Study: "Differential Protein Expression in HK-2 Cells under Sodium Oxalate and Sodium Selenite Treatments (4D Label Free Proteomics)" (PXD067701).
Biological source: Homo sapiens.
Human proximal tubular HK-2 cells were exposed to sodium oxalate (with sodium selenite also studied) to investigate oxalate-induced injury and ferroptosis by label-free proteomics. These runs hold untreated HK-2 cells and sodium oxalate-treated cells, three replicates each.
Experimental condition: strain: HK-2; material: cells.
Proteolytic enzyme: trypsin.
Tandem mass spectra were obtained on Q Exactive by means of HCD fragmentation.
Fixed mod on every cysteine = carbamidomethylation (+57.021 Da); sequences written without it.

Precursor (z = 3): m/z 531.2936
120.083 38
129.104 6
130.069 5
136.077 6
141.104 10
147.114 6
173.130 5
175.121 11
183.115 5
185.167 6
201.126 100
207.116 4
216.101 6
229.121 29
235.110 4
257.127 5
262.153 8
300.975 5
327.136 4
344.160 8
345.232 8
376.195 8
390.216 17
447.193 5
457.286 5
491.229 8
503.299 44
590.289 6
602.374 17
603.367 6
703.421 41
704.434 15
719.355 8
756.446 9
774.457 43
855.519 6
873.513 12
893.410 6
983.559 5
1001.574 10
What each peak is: {"175.121": "y1", "262.153": "y2", "390.216": "y3", "503.299": "y4", "602.374": "y5", "703.421": "y6", "774.457": "y7", "873.513": "y8", "1001.574": "y9", "229.121": "b2", "376.195": "b3", "719.355": "b6", "756.446": "y7-H2O", "855.519": "y8-H2O", "983.559": "y9-H2O", "201.126": "a2", "207.116": "int(FS-CO)", "216.101": "int(SQ)", "235.110": "int(FS)", "257.127": "int(QQ)", "344.160": "int(SQQ)", "491.229": "int(FSQQ)", "120.083": "immonium F"}
Plausible peptides:
1. DIFSQQVATVIQSR (99%)
Monoisotopic mass: 1590.8366 Da | Matched intensity: 80% | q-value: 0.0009 | Taxon: Homo sapiens | Observed mass: 1590.859 Da | Termini: one end was not made by the enzyme | Residues whose order the peaks leave open: D1-I2, S4-Q5